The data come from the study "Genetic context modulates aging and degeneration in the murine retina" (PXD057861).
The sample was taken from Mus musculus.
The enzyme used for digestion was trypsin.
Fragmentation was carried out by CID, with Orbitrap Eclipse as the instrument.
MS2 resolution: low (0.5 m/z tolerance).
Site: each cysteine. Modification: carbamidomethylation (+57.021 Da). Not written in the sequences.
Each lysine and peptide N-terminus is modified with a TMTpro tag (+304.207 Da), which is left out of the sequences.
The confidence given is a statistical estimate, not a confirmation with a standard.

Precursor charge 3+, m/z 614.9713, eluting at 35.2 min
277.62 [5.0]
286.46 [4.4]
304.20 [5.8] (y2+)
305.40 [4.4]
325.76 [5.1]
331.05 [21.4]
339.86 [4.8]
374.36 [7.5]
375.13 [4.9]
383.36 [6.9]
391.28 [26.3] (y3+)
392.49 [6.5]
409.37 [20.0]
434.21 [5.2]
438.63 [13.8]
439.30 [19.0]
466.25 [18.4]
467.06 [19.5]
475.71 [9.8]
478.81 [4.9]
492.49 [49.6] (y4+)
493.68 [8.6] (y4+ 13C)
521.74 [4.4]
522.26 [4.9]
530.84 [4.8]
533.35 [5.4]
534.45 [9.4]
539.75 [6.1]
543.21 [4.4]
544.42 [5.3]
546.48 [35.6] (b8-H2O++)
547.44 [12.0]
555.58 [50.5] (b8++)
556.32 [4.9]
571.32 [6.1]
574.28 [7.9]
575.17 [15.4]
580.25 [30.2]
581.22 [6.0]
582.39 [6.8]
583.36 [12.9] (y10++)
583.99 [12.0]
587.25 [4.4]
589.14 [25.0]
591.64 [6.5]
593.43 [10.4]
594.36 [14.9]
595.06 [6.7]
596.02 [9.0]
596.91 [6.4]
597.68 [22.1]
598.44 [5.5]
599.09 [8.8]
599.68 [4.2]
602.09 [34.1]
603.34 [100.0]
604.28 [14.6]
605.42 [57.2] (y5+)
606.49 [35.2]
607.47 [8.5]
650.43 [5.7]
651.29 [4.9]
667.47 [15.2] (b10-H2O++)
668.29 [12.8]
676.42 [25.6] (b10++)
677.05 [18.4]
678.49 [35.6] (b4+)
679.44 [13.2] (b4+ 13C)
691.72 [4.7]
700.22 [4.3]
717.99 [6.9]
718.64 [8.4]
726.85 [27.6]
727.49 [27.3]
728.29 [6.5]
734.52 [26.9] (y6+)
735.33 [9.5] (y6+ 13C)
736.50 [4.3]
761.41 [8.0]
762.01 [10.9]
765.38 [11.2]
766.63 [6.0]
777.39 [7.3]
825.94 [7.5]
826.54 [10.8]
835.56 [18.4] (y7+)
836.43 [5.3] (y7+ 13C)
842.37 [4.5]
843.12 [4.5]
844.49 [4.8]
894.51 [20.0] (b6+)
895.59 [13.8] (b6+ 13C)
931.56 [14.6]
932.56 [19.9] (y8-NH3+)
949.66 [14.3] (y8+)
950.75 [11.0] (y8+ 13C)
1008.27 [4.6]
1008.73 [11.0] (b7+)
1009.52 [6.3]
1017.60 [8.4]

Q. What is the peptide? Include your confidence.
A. {"NSTASENTEITSER": "99%"}